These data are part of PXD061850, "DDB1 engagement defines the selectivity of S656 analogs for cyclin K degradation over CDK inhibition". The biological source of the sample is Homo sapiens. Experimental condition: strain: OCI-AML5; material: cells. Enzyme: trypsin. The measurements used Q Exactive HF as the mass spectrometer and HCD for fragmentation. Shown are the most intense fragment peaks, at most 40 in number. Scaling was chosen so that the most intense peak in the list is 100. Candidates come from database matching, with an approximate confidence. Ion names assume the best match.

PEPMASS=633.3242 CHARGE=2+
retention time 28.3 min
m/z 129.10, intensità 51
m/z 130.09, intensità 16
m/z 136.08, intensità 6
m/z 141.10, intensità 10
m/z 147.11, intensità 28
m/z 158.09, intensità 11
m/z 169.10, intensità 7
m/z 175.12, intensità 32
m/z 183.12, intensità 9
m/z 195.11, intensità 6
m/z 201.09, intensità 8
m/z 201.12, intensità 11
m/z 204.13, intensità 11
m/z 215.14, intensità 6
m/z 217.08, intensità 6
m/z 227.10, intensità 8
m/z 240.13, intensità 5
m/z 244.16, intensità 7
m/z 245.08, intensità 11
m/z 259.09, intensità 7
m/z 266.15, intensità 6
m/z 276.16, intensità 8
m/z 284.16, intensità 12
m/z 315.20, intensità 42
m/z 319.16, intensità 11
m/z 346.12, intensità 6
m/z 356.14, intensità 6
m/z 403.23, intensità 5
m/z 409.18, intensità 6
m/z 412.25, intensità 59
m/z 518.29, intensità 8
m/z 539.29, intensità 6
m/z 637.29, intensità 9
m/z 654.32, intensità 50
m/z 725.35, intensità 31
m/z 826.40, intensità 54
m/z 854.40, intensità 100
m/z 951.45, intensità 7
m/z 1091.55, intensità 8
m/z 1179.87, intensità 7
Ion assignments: 147.11: y1 +K | 315.20: y3 +PA | 412.25: y4 +P | 183.12: b1 +[Delta:H(2)C(2)]-R | 539.29: b4 +NEI | 654.32: b5 +D | 725.35: b6 +A | 854.40: b7 +E | 951.45: b8 +P | 129.10: y1-H2O | 130.09: y1-NH3 | 201.12: y2-NH3 | 409.18: b3-NH3 | 637.29: b5-NH3 | 826.40: a7 | 141.10: int PA-CO | 169.10: int PA | 195.11: int PP | 201.09: int AE | 227.10: int EP | 266.15: int PPA
Suggested sequence: [Delta:H(2)C(2)]-RNEIDAEPPAK (prob. 85%); or something else (prob. 15%)
PTMs: an acetaldehyde adduct on the N-terminus
Theoretical neutral mass: 1264.6412 Da
Precursor mass error: -5.8 ppm
Cleavages seen: 7 of 10
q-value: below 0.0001
Protein match: Ribosome biogenesis protein BRX1 homolog (BRIX1, Q8TDN6)
Taxon: Homo sapiens
Measured neutral mass: 1264.634 Da